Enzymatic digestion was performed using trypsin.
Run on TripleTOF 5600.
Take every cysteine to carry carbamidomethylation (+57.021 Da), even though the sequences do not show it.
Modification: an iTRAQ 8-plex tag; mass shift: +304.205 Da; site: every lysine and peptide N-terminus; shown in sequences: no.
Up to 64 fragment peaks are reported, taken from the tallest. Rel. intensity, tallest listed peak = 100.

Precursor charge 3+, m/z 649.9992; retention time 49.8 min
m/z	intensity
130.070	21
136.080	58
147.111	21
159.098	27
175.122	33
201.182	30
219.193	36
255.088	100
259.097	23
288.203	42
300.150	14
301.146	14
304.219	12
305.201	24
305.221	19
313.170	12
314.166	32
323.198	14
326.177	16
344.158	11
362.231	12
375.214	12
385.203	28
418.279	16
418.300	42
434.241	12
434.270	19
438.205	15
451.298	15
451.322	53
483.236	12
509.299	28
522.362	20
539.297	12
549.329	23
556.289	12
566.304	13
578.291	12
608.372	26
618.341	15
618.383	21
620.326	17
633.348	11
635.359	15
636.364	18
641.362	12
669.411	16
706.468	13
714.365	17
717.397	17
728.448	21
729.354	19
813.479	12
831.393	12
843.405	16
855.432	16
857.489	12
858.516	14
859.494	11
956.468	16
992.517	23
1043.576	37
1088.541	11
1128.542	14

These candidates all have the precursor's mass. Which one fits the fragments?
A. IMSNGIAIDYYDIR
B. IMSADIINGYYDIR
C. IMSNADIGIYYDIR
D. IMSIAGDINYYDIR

D - IMSIAGDINYYDIR. b and y ions matched: 7 for A, 7 for B, 7 for C and 10 for D.

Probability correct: 0.99
Identified fragments: 418.300: b(1), 288.203: y(2), 175.122: y(1), 608.372: a(3), 549.329: b(2), 729.354: y(5), 636.364: b(3), 956.468: y(7), 843.405: y(6), 1128.542: y(9), 566.304: y(4), 859.494: b(6)-18